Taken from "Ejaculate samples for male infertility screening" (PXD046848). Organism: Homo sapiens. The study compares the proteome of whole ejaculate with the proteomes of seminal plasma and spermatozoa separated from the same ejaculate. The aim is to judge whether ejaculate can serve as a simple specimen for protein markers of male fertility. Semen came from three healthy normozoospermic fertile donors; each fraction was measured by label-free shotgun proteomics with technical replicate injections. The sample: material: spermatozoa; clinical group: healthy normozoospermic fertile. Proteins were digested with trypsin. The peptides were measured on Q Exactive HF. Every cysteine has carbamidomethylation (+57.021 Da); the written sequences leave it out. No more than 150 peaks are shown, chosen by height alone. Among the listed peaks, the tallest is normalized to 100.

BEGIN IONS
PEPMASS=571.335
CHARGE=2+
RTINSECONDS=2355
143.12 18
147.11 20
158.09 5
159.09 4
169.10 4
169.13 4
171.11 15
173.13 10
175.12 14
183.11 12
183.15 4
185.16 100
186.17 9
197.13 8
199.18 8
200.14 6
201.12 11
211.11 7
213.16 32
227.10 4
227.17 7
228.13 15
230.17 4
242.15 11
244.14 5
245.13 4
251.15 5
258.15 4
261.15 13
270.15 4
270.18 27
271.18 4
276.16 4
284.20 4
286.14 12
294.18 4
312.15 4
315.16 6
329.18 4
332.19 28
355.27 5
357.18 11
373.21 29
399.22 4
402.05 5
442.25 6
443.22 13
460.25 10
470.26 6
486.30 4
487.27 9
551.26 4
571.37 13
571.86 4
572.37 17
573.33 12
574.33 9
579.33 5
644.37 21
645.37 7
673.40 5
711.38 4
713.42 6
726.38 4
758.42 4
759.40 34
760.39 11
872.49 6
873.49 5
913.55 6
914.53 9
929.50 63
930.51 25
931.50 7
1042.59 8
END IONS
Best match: VLGLDALQAGGK (0.99)
Modified residues: none
Elemental formula: C50H88N14O16
Calculated mass: 1140.6503 Da
Explained intensity: 62%
Cleavages seen: 10 of 11
From protein: Doublecortin domain-containing protein 2C (DCDC2C, A8MYV0)
Protein positions: 72-83
Order not fixed by the main ion series: none
Fragment ions: 143.12 int(LG-CO), 147.11 y1, 171.11 int(LG), 185.16 a2, 186.17 a2 iso1, 213.16 b2, 242.15 int(LQ), 261.15 y3, 270.18 b3, 284.20 int(LGL), 286.14 int(GLD), 315.16 y4-NH3, 332.19 y4, 357.18 int(GLDA), 399.22 int(LGLD), 443.22 y5-NH3, 460.25 y5, 573.33 y6, 574.33 y6 iso1, 644.37 y7, 645.37 y7 iso1, 759.40 y8, 872.49 y9, 873.49 y9 iso1, 929.50 y10, 930.51 y10 iso1, 931.50 y10 iso2, 1042.59 y11